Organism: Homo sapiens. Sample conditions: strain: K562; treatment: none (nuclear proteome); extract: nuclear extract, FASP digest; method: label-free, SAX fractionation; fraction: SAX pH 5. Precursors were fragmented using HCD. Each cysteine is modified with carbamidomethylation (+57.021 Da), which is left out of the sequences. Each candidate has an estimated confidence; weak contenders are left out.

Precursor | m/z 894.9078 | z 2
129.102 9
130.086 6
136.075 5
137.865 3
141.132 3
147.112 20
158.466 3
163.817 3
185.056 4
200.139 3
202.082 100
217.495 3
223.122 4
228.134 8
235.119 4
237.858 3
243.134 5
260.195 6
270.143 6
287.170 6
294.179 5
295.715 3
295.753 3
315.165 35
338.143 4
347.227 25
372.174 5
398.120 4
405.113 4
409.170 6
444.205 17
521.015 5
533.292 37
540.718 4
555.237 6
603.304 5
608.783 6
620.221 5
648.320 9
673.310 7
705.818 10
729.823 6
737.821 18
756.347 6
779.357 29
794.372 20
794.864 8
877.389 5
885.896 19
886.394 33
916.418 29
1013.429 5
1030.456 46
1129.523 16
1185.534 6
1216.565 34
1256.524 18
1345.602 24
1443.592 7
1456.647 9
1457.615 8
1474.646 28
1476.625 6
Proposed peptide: SNIEESVNHMDGESLK
Conf.: 99%
Alternatives: n/a
Molecular formula: C72H117N21O30S | Calculated mass: 1787.7996 Da | Mass error: +0.8 ppm | Matched intensity: 83% | Protein match: MORC family CW-type zinc finger protein 3 (MORC3, Q14149) | Position in protein: 876-891 | Taxon: Homo sapiens | Stretches of unproven order: S1-N2, G12-E13
Assignments: 129.102 -> y1-H2O, 130.086 -> y1-NH3, 147.112 -> y1, 185.056 -> b2-NH3, 200.139 -> internal NI-CO, 202.082 -> b2, 228.134 -> internal NI, 243.134 -> internal IE, 260.195 -> y2, 287.170 -> a3, 315.165 -> b3, 347.227 -> y3, 372.174 -> internal IEE, 444.205 -> b4, 533.292 -> y5, 555.237 -> b5-H2O, 608.783 -> y11^2, 648.320 -> y6, 673.310 -> y12^2, 737.821 -> y13^2, 779.357 -> y7, 794.372 -> y14^2, 885.896 -> precursor-H2O^2, 886.394 -> precursor-NH3^2, 916.418 -> y8, 1013.429 -> y9-NH3, 1030.456 -> y9, 1129.523 -> y10, 1216.565 -> y11, 1256.524 -> b11, 1345.602 -> y12, 1456.647 -> y13-H2O, 1457.615 -> y13-NH3, 1474.646 -> y13